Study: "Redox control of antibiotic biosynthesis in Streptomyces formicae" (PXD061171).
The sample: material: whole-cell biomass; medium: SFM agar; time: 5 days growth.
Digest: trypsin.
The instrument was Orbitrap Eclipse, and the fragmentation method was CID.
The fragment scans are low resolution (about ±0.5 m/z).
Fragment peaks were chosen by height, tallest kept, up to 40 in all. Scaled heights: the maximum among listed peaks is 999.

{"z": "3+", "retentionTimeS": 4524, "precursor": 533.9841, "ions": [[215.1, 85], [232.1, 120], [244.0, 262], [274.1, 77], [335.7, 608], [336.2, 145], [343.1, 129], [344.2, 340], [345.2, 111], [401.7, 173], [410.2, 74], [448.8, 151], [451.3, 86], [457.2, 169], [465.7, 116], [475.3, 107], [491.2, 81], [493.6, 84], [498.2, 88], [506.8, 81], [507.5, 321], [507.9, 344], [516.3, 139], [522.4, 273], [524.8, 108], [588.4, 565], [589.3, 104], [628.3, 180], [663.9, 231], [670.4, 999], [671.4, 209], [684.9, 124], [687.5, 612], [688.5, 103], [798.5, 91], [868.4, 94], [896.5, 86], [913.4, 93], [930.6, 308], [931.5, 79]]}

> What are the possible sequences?
[+304.2071]-GILVDQPEVLGR - 99%

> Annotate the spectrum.
232.1 -> y2 | 670.4 -> y6 | 335.7 -> y6++ | 798.5 -> y7 | 913.4 -> y8 | 457.2 -> y8++ | 506.8 -> y9++ | 475.3 -> b2 | 588.4 -> b3 | 687.5 -> b4 | 344.2 -> b4++ | 930.6 -> b6 | 465.7 -> b6++ | 628.3 -> b9++ | 684.9 -> b10++ | 215.1 -> y2-NH3 | 589.3 -> b3 isotope | 671.4 -> y6 isotope | 688.5 -> b4 isotope | 931.5 -> b6 isotope